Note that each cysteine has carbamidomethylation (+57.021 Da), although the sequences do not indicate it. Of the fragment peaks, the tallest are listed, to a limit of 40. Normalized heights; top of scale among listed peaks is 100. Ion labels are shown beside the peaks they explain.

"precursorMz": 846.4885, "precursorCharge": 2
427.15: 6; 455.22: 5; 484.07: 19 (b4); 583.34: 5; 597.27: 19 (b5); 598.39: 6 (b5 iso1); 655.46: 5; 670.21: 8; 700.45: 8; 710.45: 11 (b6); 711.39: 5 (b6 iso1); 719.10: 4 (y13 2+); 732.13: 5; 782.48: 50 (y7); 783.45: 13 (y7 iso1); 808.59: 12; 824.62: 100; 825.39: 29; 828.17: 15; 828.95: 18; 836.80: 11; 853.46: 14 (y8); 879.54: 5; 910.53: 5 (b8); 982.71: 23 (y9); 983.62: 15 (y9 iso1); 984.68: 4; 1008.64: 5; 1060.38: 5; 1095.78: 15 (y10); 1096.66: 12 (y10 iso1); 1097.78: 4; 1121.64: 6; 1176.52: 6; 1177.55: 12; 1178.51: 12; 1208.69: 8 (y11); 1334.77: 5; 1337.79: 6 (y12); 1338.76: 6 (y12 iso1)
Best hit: [+26.0157]-TQVELLEAPTPALKR
Probability: 85%
Mods: an acetaldehyde adduct on the N-terminus
Calculated monoisotopic mass: 1690.9618 Da
Share of listed intensity explained: 44%
Source protein: Glycogen [starch] synthase, muscle (GYS1, P13807)
Protein positions: 75-89
Species: Homo sapiens
Precursor neutral mass: 1690.962 Da

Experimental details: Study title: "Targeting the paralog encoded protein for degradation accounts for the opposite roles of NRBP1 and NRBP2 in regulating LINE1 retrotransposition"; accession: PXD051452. The sample originates from Homo sapiens. Protein cleavage by trypsin. Fragment m/z values are accurate only to about 0.5.